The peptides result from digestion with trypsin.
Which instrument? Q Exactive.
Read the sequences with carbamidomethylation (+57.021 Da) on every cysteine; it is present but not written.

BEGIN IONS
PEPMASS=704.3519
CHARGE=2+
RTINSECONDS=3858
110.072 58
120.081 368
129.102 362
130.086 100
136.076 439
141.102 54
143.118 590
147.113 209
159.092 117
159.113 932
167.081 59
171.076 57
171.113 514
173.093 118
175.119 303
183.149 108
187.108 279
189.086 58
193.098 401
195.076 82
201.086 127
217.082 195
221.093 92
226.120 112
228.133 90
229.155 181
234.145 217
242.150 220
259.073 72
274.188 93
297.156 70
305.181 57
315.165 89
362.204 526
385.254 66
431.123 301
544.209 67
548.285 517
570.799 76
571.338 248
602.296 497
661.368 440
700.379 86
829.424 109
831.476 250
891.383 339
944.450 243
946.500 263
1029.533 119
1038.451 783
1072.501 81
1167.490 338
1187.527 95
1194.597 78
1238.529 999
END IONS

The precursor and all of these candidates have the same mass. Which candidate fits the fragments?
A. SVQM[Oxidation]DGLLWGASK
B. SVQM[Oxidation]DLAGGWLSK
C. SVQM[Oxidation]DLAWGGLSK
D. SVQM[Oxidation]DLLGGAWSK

Pick A, SVQM[Oxidation]DGLLWGASK. Matches (b and y ions) = 10 for A, 6 for B, 6 for C and 7 for D.

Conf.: near certain, 99%
Assignments:
147.113,y1
234.145,y2
305.181,y3
362.204,y4
548.285,y5
661.368,y6
831.476,y8
946.500,y9
187.108,b2
315.165,b3
129.102,y1-H2O
130.086,y1-NH3
1029.533,y10-CH4SO
602.296,y11-H2O 2+
297.156,b3-H2O
159.113,a2
159.092,Imm-W